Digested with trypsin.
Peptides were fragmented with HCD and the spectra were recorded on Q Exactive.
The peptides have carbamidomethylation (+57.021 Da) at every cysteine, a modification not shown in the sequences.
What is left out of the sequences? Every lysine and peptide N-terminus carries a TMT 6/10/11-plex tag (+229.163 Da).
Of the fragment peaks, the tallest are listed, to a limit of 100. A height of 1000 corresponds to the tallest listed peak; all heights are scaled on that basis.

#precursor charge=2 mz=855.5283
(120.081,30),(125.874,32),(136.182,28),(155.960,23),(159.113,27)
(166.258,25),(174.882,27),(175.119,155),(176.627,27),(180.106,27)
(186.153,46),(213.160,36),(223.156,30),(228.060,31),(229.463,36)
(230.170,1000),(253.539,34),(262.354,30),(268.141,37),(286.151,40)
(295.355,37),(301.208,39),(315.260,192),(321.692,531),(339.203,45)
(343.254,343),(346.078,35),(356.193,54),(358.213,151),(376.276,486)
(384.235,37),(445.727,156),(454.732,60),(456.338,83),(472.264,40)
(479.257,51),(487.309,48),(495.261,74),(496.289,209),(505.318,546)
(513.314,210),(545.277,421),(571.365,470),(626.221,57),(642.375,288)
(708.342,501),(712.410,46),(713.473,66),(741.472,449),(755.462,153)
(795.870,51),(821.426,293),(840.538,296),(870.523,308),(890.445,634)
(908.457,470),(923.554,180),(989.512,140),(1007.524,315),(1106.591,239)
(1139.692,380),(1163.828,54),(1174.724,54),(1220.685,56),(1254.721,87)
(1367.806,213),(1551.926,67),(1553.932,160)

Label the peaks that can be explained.
230.170 is cleaved tag, 571.365 is b3, 741.472 is b5, 1139.692 is y10, 343.254 is b1, 870.523 is y7, 840.538 is b6, 1367.806 is y12, 513.314 is y4, 496.289 is y4-NH3, 315.260 is a1, 175.119 is y1, 358.213 is int PFL, 1254.721 is y11, 456.338 is b2, 713.473 is a5, 339.203 is int PLQ, 286.151 is y2-NH3, 120.081 is imm(F)

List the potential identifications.
1. LLDAVVPFLPLQR, probability 0.99

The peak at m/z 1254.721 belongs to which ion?
At m/z 1254.721: y11, corresponding to the last 11 residues (DAVVPFLPLQR), charge 1+.

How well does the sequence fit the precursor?
The theoretical value, m/z 855.5294, yields a relative error of -1.3 ppm.

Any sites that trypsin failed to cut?
None were missed.

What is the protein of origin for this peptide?
Torsin-2A (TOR2A, Q5JU69), residues 253 to 265.